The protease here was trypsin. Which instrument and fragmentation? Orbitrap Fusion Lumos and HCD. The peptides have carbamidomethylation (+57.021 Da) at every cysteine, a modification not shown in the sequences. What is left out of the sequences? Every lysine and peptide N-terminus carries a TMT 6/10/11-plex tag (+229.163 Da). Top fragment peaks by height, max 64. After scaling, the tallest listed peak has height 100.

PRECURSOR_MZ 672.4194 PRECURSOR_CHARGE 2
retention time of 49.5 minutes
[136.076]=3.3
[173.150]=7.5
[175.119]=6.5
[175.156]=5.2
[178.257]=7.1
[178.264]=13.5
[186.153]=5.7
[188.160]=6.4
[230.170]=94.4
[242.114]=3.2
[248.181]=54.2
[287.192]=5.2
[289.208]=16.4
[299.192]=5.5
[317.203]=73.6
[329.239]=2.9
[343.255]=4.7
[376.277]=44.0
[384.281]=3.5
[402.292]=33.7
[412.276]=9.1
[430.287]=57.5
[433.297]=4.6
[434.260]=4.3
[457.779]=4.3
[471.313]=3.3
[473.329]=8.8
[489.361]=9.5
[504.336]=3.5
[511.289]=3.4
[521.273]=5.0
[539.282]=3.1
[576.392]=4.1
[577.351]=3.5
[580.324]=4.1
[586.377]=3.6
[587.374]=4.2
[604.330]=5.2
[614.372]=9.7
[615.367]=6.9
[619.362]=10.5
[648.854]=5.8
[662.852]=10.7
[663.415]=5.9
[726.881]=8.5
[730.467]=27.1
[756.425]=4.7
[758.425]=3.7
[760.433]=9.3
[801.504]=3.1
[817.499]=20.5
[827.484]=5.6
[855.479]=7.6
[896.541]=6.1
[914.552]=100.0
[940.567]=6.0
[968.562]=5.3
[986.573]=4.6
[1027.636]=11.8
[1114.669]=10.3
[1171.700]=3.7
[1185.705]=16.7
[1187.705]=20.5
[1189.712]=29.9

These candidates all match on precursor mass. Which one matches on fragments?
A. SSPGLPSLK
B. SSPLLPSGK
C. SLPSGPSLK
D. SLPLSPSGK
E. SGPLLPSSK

C, i.e. SLPSGPSLK. Tally of matched b and y ions: 7 for A, 7 for B, 13 for C, 9 for D and 4 for E.

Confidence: secure
Fragment matches: 376.277 y1, 489.361 y2, 576.392 y3, 730.467 y5, 817.499 y6, 914.552 y7, 457.779 y7++, 1027.636 y8, 317.203 b1, 430.287 b2, 614.372 b4, 855.479 b7, 968.562 b8, 896.541 y7-H2O, 412.276 b2-H2O, 289.208 a1, 402.292 a2, 586.377 a4, 827.484 a7, 940.567 a8, 663.415 precursor-H2O++, 242.114 internal-PSG, 539.282 internal-PSGPSL, 230.170 tag ion